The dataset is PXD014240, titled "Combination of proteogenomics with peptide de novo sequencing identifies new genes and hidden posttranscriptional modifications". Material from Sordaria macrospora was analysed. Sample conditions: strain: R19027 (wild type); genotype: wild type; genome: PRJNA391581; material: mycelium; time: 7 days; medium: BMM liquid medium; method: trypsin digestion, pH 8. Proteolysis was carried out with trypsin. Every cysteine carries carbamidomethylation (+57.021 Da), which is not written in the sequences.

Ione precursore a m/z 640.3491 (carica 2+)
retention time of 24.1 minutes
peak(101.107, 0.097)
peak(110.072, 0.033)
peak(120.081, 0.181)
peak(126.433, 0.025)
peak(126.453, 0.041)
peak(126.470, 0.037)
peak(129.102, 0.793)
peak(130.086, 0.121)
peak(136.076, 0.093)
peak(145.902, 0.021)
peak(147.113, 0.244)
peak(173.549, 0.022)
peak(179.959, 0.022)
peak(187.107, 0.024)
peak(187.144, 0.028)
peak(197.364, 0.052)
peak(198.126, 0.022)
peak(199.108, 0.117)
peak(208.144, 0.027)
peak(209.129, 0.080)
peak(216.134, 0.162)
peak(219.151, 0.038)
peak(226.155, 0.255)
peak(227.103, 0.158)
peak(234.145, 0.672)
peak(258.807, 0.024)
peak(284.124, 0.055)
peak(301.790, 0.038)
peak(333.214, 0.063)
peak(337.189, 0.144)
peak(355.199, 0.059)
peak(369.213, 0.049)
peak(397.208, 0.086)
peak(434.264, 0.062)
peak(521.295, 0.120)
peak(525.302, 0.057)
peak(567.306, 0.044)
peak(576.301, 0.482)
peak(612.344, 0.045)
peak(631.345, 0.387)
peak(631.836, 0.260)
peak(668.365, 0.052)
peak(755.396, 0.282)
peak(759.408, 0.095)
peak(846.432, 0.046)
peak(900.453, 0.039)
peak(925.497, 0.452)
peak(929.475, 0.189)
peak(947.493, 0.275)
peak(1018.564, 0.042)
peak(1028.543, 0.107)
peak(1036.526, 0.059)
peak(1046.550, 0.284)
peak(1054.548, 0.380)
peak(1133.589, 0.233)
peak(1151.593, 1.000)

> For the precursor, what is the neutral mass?
1278.684 Da, calculated as (m/z − 1.00728) × 2.

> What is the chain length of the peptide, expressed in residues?
12 residues long.

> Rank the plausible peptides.
KPEGLSFSTVSK (confidence 0.99)

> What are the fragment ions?
* 101.107 = a1
* 120.081 = imm. F
* 129.102 = y1-H2O
* 130.086 = y1-NH3
* 147.113 = y1
* 187.107 = internal VS
* 199.108 = internal PE-CO
* 208.144 = b2-H2O
* 209.129 = b2-NH3
* 216.134 = y2-H2O
* 226.155 = b2
* 227.103 = internal PE
* 234.145 = y2
* 284.124 = internal PEG
* 333.214 = y3
* 337.189 = b3-H2O
* 355.199 = b3
* 397.208 = internal PEGL
* 434.264 = y4
* 521.295 = y5
* 525.302 = b5
* 567.306 = b11++
* 576.301 = y11++
* 612.344 = b6
* 631.345 = prec-H2O++
* 631.836 = prec-NH3++
* 668.365 = y6
* 755.396 = y7
* 759.408 = b7
* 846.432 = b8
* 925.497 = y9
* 929.475 = b9-H2O
* 947.493 = b9
* 1018.564 = a10
* 1028.543 = b10-H2O
* 1036.526 = y10-H2O
* 1046.550 = b10
* 1054.548 = y10
* 1133.589 = b11
* 1151.593 = y11

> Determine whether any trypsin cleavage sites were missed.
No site was missed.